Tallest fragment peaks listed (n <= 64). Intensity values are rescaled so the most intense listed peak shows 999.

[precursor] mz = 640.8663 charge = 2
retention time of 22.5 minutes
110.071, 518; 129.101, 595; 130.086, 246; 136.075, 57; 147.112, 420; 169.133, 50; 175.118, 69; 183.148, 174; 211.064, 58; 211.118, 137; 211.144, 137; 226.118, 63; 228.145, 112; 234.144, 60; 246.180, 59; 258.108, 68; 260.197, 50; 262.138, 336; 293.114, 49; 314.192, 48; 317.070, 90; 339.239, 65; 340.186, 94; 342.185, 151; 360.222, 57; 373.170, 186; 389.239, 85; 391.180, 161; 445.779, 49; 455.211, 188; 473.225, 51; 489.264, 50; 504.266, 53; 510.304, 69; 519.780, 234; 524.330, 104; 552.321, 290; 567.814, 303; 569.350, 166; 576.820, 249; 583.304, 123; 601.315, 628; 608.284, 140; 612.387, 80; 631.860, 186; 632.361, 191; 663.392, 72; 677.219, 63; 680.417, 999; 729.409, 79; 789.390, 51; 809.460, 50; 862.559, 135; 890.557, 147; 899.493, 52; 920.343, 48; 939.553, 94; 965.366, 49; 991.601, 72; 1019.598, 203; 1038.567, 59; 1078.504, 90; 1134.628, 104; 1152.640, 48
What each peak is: y1 +K 147.112; y2 +D 262.138; y3 +E 391.180; y4 +L 504.266; y5 +P 601.315; y6 +K 729.409; y8 +PL 939.553; b2 +AR 228.145; b3 +N 342.185; b5 +PL 552.321; b6 +K 680.417; b7++ +P 389.239; b8 +L 890.557; b8++ 445.779; b9 +E 1019.598; b9++ 510.304; b10 +D 1134.628; b10++ 567.814; y1-H2O 129.101; y1-NH3 130.086; y3-H2O 373.170; y5-H2O 583.304; b2-NH3 211.118; b6-NH3 663.392; a3 314.192; a5 524.330; a8 862.559; a9 991.601; precursor-H2O++ 631.860; precursor-NH3++ 632.361; int. PL-CO 183.148; int. PL 211.144; int. PLK 339.239; int. PLE 340.186; int. PLED 455.211
Proposed peptide: ARNPLKPLEDK (confidence 0.99)
Monoisotopic mass: 1279.7248 Da | Backbone bonds with an ion: 8 of 10 | Precursor neutral mass: 1279.718 Da

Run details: Cleavage enzyme: trypsin. The instrument was Orbitrap Exploris 480, and the fragmentation method was HCD.